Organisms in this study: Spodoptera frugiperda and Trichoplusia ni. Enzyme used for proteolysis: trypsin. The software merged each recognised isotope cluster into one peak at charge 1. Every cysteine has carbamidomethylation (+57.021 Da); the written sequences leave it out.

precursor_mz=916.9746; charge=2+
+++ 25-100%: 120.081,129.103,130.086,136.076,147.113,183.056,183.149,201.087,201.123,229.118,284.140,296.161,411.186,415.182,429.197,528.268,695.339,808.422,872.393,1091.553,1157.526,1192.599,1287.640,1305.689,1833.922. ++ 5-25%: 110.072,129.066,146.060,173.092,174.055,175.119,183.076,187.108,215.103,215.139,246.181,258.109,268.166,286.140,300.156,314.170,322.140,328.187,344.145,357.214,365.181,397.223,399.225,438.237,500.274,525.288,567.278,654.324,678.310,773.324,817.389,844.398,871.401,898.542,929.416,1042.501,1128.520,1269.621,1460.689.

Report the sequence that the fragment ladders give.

From precursor m/z 916.9746 and charge 2+, the neutral mass comes to 1831.935 Da.

y ladder as read from the C-terminus, with water plus a proton (19.018) as the base:
y1 147.113: +128.095 = K
y3 438.237: +291.124 = a gap that fits Q + Y (order open)
y4 567.278: +129.041 = E
y5 695.339: +128.061 = Q
y6 808.422: +113.083 = L/I
y8 1091.553: +283.131 = a gap that fits P + W (order open)
y9 1192.599: +101.046 = T
y10 1305.689: +113.090 = L/I
From the end of the y ladder to the whole peptide (MH+): 527.25 = a gap that this step does not resolve

b ladder, starting at 1.007 for a proton, read from the N-terminus:
b2 201.087: +200.080 = a gap that fits A + E (order open)
b3 314.170: +113.083 = L/I
b4 429.197: +115.027 = D
b5 528.268: +99.071 = V

Result: <200.080>LDVLT<283.131>LQE<291.124>K, incomplete where a mass is shown. Mass does not tell L from I, so L stands for either.

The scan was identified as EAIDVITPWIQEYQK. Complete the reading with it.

Gap 200.080 -> EA (200.080)
Gap 283.131 -> PW (283.132)
Gap 291.124 -> YQ (291.122)
The whole peptide comes to 1831.936 Da, against 1831.935 measured.

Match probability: 0.99
Fragment assignments: 129.103 -> y1-H2O, 130.086 -> y1-NH3, 136.076 -> imm Y, 147.113 -> y1, 173.092 -> a2, 183.076 -> b2-H2O, 201.087 -> b2, 296.161 -> b3-H2O, 300.156 -> int. AID, 314.170 -> b3, 328.187 -> int. IDV, 397.223 -> int. PWI, 399.225 -> int. AIDV, 411.186 -> b4-H2O, 429.197 -> b4, 438.237 -> y3, 500.274 -> a5, 528.268 -> b5, 567.278 -> y4, 654.324 -> int. PWIQE, 678.310 -> y5-NH3, 695.339 -> y5, 808.422 -> y6, 817.389 -> int. PWIQEY, 1091.553 -> y8, 1192.599 -> y9, 1305.689 -> y10